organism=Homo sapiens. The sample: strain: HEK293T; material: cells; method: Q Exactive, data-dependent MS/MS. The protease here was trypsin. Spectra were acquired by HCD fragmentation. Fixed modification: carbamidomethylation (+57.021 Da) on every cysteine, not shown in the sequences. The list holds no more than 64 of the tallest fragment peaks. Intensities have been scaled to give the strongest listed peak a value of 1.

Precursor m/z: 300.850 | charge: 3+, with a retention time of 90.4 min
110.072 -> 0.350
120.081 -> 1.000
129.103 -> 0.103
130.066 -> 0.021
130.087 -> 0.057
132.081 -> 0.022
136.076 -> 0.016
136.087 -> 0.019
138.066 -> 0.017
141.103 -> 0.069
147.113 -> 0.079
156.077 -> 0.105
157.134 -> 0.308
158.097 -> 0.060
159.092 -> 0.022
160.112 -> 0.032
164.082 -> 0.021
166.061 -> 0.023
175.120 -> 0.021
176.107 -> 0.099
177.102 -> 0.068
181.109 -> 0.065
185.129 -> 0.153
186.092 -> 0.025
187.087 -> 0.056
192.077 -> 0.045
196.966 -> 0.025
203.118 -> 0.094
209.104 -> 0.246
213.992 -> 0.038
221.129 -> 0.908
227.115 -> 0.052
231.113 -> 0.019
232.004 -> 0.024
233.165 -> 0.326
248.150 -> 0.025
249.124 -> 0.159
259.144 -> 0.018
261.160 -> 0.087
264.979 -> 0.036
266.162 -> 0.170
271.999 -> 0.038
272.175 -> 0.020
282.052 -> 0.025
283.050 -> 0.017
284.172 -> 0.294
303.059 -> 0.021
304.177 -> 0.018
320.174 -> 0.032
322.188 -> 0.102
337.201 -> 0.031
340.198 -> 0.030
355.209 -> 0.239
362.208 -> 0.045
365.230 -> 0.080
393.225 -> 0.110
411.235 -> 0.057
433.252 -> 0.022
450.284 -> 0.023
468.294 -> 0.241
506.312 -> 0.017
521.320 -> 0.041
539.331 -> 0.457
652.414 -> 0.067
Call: TFLALAHK
Certainty: 0.99
PTMs: none | Elemental formula: C43H69N11O10 | Calculated mass: 899.5229 Da | Matched intensity: 79% | Backbone bonds with an ion: 6 of 7 | Protein's organism: Homo sapiens | Residues whose order the peaks leave open: T1-F2
Annotated peaks: [(147.113, "y_1"), (284.172, "y_2"), (355.209, "y_3"), (468.294, "y_4"), (539.331, "y_5"), (652.414, "y_6"), (249.124, "b_2"), (362.208, "b_3"), (129.103, "y_1-H2O"), (130.087, "y_1-NH3"), (266.162, "y_2-H2O"), (337.201, "y_3-H2O"), (450.284, "y_4-H2O"), (231.113, "b_2-H2O"), (221.129, "a_2"), (157.134, "internal LA-CO"), (181.109, "internal AH-CO"), (185.129, "internal LA"), (209.104, "internal AH"), (233.165, "internal FL-CO"), (261.160, "internal FL"), (322.188, "internal LAH"), (393.225, "internal ALAH"), (110.072, "H immonium"), (120.081, "F immonium")]